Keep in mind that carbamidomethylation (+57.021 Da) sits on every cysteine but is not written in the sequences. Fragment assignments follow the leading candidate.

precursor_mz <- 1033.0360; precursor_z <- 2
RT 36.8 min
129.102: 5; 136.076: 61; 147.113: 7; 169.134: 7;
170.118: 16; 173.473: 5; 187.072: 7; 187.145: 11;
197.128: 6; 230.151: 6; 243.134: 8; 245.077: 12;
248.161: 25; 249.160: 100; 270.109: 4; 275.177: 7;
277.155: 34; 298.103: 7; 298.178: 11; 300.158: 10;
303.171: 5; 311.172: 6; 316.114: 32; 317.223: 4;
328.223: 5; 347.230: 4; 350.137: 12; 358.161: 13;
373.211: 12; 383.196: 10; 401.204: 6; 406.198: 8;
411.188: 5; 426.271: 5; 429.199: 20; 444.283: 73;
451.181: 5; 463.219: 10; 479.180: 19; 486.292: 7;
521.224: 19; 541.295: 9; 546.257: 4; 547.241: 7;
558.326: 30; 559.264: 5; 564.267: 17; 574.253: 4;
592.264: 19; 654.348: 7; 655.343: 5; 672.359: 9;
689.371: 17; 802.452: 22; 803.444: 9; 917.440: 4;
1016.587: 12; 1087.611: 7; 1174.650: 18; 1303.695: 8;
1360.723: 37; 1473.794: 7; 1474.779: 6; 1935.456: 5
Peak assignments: [(147.113, "y1 +K"), (248.161, "y2 +T"), (347.230, "y3 +V"), (444.283, "y4 +P"), (558.326, "y5 +N"), (689.371, "y6 +M"), (802.452, "y7 +L"), (1016.587, "y8 +K(hib)"), (1087.611, "y9 +A"), (1174.650, "y10 +S"), (1303.695, "y11 +E"), (1360.723, "y12 +G"), (1473.794, "y13 +I"), (277.155, "b2 +YI"), (406.198, "b3 +E"), (521.224, "b4 +D"), (592.264, "b5 +A"), (129.102, "y1-H2O"), (230.151, "y2-H2O"), (426.271, "y4-H2O"), (541.295, "y5-NH3"), (574.253, "b5-H2O"), (249.160, "a2"), (564.267, "a5"), (169.134, "internal PV-CO"), (187.072, "internal DA"), (197.128, "internal PV"), (243.134, "internal IE"), (245.077, "internal ED"), (298.103, "internal EDA-H2O"), (298.178, "internal PVT"), (300.158, "internal DAI"), (311.172, "internal NPV"), (316.114, "internal EDA"), (328.223, "internal K(hib)L"), (358.161, "internal IED"), (373.211, "internal SAK(hib)"), (429.199, "internal IEDA"), (486.292, "internal SAK(hib)L"), (136.076, "imm Y")]
Leading candidate: YIEDAIGESAK(hib)LMNPVTK
Conf.: 90%
Modifications: hydroxyisobutyrylation on K11; Formula: C91H149N21O31S; Monoisotopic mass: 2064.0449 Da; Precursor error: +6.1 ppm; Matched intensity: 80%; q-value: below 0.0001; Organism: Mus musculus; Precursor neutral mass: 2064.057 Da

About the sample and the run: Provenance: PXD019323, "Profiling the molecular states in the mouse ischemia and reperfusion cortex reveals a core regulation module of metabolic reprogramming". The sample was taken from Mus musculus. Digestion enzyme: trypsin. Recorded with HCD fragmentation (instrument: Q Exactive Plus).